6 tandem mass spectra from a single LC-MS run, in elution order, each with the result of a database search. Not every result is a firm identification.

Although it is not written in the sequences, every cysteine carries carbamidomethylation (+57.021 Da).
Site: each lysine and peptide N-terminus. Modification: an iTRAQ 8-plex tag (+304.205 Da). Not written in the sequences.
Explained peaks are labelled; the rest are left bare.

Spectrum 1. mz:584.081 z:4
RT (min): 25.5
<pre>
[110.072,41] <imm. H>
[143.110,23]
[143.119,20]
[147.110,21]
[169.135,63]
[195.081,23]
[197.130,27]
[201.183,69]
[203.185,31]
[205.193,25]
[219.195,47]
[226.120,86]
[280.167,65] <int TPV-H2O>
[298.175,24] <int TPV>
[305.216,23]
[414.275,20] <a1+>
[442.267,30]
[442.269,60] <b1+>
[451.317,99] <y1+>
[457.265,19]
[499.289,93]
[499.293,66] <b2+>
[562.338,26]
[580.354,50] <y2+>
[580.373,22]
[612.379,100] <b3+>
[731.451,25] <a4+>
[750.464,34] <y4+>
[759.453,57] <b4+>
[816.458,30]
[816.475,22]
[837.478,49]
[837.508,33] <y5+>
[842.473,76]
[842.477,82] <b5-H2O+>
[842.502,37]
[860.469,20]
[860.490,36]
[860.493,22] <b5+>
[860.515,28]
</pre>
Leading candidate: HGIFTPVTNPQSGLEK
Assignment confidence: 0.99

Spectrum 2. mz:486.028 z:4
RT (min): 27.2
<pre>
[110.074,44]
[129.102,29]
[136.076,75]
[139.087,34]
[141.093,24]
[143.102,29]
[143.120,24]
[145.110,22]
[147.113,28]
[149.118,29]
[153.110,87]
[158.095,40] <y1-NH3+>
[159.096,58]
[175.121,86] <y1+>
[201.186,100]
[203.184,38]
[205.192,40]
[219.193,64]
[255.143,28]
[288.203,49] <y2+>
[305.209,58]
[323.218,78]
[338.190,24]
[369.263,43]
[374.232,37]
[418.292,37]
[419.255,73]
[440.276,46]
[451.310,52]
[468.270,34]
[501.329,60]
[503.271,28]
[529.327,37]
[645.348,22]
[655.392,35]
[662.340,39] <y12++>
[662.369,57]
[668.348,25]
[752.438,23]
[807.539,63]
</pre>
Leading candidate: SLINSDAGFVTMILR
Assignment confidence: 0.55
Close rivals: YVGGPGEIHVIRSPR 0.05

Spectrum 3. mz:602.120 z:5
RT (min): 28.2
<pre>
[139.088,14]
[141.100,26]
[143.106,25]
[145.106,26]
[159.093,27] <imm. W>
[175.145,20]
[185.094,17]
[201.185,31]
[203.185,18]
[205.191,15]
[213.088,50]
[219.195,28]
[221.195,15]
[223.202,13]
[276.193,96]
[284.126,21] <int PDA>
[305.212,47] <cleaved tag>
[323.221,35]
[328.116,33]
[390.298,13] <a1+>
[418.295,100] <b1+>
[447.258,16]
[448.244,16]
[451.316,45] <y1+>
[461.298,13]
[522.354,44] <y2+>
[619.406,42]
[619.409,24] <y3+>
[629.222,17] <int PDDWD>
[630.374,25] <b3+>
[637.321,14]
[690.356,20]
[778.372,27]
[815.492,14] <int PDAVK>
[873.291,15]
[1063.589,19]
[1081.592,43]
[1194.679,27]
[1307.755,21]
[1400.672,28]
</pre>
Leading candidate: IPDPDAVKPDDWDEDAPAK
Assignment confidence: 0.90

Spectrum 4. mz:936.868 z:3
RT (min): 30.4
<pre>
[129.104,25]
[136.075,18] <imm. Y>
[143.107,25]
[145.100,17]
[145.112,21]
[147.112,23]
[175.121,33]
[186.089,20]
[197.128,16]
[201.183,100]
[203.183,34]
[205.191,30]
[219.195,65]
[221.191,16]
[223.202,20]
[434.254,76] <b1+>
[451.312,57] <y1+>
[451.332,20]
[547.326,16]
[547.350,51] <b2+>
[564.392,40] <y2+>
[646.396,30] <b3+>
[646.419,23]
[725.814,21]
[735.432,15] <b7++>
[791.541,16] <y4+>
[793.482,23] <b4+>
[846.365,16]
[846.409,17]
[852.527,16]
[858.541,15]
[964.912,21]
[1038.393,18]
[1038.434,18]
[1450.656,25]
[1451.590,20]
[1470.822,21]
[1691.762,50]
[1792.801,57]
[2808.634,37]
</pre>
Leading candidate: ELVFKEDGQEYAQVIK
Assignment confidence: 0.99

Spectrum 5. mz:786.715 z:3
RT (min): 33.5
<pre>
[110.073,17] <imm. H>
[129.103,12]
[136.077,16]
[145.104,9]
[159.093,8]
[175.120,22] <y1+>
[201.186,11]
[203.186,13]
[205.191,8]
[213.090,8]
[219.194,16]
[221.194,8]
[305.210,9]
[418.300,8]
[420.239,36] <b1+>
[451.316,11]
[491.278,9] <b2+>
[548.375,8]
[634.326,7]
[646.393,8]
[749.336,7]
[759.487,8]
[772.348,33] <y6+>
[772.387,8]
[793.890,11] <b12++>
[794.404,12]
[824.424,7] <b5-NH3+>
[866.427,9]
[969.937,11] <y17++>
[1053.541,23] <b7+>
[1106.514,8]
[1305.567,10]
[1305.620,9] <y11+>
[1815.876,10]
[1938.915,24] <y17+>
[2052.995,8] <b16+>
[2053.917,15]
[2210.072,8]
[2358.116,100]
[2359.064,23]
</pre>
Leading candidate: DAHGRPDISAFDFTSMMR
Assignment confidence: 0.90

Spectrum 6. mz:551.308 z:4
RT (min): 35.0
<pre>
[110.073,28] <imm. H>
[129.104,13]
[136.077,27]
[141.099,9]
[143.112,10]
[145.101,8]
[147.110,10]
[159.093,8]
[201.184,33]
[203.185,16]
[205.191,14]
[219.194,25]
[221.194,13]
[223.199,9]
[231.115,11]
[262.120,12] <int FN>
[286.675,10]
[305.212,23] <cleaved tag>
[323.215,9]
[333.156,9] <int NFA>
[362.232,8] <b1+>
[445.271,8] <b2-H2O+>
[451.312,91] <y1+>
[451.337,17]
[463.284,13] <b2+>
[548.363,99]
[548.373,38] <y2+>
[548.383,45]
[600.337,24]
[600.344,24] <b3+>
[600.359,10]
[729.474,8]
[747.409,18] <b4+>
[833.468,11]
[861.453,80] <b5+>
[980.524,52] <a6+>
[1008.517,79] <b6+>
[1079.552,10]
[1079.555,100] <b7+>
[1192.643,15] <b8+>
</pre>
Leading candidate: GTHFNFAIVFTDPK
Assignment confidence: 0.99

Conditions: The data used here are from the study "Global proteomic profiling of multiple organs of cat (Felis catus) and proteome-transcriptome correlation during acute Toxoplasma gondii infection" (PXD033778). The sample was obtained from Felis catus. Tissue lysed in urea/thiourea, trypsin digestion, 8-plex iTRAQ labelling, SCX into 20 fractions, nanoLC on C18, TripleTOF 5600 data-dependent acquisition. Sample details: time: 7 days post-infection. Proteolysis: trypsin. MS/MS acquired on TripleTOF 5600.